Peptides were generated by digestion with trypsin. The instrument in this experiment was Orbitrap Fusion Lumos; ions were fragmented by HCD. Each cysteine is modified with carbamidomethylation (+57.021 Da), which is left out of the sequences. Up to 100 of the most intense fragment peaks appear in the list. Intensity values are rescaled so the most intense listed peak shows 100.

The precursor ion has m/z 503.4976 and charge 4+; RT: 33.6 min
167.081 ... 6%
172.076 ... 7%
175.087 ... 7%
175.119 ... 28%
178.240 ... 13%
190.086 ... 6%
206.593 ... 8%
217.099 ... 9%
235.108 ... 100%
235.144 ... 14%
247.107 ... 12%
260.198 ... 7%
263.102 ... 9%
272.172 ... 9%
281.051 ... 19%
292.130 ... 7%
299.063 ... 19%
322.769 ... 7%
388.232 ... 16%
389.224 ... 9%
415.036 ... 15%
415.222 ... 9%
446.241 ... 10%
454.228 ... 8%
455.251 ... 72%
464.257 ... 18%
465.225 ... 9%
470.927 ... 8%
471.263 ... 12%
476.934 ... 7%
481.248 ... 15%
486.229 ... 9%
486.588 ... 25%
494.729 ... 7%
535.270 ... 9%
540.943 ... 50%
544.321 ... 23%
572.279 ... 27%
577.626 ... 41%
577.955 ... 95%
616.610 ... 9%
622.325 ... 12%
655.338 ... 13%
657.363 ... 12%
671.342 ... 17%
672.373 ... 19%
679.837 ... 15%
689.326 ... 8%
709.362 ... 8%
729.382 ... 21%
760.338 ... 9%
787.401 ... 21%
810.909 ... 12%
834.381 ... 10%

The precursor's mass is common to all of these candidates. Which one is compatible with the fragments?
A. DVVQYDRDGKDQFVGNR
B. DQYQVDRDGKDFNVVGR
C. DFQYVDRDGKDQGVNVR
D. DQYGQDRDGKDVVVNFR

C

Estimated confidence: high, 99%
Fragment matches: 175.119 y1, 388.232 y3, 544.321 y5, 672.373 y6, 787.401 y7, 622.325 y11++, 415.222 y11+++, 679.837 y12++, 729.382 y13++, 486.588 y13+++, 810.909 y14++, 540.943 y14+++, 263.102 b2, 535.270 y10-H2O++, 671.342 y12-NH3++, 235.108 a2, 486.229 int VDRD